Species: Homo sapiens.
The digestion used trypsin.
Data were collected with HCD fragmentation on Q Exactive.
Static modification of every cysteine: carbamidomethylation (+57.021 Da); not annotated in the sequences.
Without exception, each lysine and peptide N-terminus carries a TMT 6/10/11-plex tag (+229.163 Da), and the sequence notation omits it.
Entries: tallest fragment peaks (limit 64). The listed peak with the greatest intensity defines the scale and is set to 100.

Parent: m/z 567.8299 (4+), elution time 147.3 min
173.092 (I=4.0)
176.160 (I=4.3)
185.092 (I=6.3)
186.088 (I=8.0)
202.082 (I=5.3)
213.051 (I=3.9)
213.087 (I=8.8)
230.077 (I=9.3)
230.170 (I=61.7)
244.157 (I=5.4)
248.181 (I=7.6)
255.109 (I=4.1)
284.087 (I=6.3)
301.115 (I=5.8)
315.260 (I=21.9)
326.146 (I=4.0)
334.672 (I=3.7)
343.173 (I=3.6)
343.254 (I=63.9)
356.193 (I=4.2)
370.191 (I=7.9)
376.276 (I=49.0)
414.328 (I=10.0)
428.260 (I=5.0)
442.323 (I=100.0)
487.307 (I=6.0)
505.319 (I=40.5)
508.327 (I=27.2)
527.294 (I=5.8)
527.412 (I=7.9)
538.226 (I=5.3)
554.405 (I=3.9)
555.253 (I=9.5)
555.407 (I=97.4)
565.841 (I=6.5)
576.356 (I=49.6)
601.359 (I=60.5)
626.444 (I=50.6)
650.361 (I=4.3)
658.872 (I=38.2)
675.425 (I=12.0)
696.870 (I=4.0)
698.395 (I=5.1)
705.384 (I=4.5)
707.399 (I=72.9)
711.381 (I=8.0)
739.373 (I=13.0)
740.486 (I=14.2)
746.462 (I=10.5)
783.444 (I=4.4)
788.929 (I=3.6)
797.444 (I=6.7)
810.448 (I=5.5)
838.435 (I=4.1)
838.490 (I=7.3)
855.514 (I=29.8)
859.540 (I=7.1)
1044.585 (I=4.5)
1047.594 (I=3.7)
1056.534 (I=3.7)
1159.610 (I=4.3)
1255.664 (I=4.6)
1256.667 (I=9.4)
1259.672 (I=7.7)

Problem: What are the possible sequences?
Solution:
  IVLANDPDADRLAVAEK (confidence 99%)

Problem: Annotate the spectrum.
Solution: 185.092 = internal DP-CO; 186.088 = internal AN; 202.082 = internal ND-CO; 213.087 = internal DP; 230.077 = internal ND; 230.170 = whole tag; 244.157 = y2-H2O++; 301.115 = internal AND; 315.260 = a1; 343.173 = internal ADR; 343.254 = b1; 376.276 = y1; 414.328 = a2; 442.323 = b2; 487.307 = y2-H2O; 505.319 = y2; 508.327 = y7++; 527.412 = a3; 555.253 = internal PDADR; 555.407 = b3; 565.841 = y8++; 576.356 = y3; 601.359 = y9++; 626.444 = b4; 650.361 = y10-NH3++; 658.872 = y10++; 675.425 = y4; 696.870 = b11-NH3++; 698.395 = y11-H2O++; 705.384 = b11++; 707.399 = y11++; 740.486 = b5; 746.462 = y5; 788.929 = b13-NH3++; 797.444 = b13++; 838.490 = b6-NH3; 855.514 = b6; 859.540 = y6

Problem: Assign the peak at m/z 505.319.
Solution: Peak at m/z 505.319, assigned y2: the last 2 residues (EK), charge 1+.

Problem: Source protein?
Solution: Phosphopentomutase (PGM2, Q96G03), residues 317 to 333.

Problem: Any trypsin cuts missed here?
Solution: 1, after R11.